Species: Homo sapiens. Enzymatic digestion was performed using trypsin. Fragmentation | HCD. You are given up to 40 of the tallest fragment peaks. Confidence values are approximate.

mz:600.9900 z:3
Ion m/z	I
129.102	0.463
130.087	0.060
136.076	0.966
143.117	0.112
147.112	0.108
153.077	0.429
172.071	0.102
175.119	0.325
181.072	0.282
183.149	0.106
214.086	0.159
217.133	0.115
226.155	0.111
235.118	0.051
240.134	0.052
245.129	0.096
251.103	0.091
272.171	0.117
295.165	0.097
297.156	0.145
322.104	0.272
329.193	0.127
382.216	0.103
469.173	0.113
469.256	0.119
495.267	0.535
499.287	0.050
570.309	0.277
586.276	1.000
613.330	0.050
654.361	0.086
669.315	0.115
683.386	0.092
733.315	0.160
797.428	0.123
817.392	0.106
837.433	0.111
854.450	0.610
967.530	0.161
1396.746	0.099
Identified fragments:
- y1, 175.12
- y3, 469.26
- y4, 570.31
- y5, 683.39
- y6, 797.43
- y7, 854.45
- y8, 967.53
- b1, 181.07
- y7-NH3, 837.43
- b7-NH3, 817.39
- a1, 153.08
- int PKPSPF, 654.36
Suggested sequence: (carb)-HPKPSPFIGNLTFFR [very high]
Mods: carbamylation on the N-terminus | Molecular formula: C86H125N23O20 | Calculated mass: 1799.9471 Da | Precursor mass error: +0.6 ppm | Organism: Homo sapiens | Precursor neutral mass: 1799.948 Da | Residues the ladder does not order: P2-F7